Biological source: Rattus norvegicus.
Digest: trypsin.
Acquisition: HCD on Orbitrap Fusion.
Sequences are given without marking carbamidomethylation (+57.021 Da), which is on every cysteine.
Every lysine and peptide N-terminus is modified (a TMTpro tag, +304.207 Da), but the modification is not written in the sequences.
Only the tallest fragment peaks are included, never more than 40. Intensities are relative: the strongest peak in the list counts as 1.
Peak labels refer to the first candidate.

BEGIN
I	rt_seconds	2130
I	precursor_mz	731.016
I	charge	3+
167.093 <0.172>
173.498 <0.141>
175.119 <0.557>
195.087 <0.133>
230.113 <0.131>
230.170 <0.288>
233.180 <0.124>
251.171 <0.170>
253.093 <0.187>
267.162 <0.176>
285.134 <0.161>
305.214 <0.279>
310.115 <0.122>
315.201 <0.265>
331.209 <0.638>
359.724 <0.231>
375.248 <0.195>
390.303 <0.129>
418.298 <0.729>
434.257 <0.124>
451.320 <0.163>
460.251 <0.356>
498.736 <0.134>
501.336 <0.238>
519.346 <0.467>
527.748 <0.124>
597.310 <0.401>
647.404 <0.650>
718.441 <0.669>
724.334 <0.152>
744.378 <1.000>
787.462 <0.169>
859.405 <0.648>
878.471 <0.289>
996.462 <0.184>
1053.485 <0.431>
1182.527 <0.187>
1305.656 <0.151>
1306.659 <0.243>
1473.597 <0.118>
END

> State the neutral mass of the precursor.
The m/z less the proton mass (1.00728), all multiplied by 3, is 2190.026 Da.

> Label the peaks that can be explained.
int GH-CO at 167.093, y1 at 175.119, int GH at 195.087, int TQ at 230.113, int HD at 253.093, int FH at 285.134, intact tag at 305.214, int GHD at 310.115, y3 at 331.209, a1 at 390.303, b1 at 418.298, y4 at 460.251, y8++ at 498.736, b2-H2O at 501.336, b2 at 519.346, y5 at 597.310, b3 at 647.404, b4 at 718.441, b10++ at 724.334, y6 at 744.378, y7 at 859.405, b5 at 878.471, y8 at 996.462, y9 at 1053.485, y10 at 1182.527, y12 at 1473.597

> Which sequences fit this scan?
LTQACMEGHDFHEGVR (confident)

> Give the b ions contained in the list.
b1, b2, b3, b4, b5 and b10.